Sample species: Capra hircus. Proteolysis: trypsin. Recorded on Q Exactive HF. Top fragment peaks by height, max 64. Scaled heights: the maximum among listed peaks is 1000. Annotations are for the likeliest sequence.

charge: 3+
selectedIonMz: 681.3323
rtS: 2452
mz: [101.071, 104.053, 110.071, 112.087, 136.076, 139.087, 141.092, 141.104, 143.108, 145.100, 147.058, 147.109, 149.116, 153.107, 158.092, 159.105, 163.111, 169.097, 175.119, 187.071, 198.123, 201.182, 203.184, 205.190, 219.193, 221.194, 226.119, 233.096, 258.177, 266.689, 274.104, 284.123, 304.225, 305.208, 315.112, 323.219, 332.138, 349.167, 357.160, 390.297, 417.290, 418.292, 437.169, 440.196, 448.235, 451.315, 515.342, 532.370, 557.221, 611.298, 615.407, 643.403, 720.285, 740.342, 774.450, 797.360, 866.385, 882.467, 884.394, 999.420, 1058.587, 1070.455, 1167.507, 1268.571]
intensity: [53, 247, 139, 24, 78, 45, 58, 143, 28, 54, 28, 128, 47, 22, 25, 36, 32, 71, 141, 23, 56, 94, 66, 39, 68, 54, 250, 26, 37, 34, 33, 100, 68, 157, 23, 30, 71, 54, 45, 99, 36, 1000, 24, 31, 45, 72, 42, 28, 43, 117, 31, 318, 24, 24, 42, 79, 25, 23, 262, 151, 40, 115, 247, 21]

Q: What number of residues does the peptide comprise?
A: 15 amino acid residues.

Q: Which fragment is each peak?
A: 175.119: y1; 349.167: y2; 448.235: y3; 611.298: y4; 740.342: y5; 797.360: y6; 884.394: y7; 999.420: y8; 1070.455: y9; 1167.507: y10; 1268.571: y11; 418.292: b1; 515.342: b2; 643.403: b3; 774.450: b4; 158.092: y1-NH3; 332.138: y2-NH3; 866.385: y7-H2O; 390.297: a1; 615.407: a3; 169.097: internal PA; 187.071: internal AD; 198.123: internal PQ-CO; 226.119: internal PQ; 233.096: internal MT; 274.104: internal ADS; 284.123: internal PAD; 357.160: internal PQM; 437.169: internal SGEY; 557.221: internal PADSGE; 101.071: immonium Q; 104.053: immonium M; 112.087: immonium R-NH3; 136.076: immonium Y

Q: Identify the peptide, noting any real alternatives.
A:
1. [iTRAQ8plex]-LPQMTPADSGEYVC[Propionamide]R [0.90]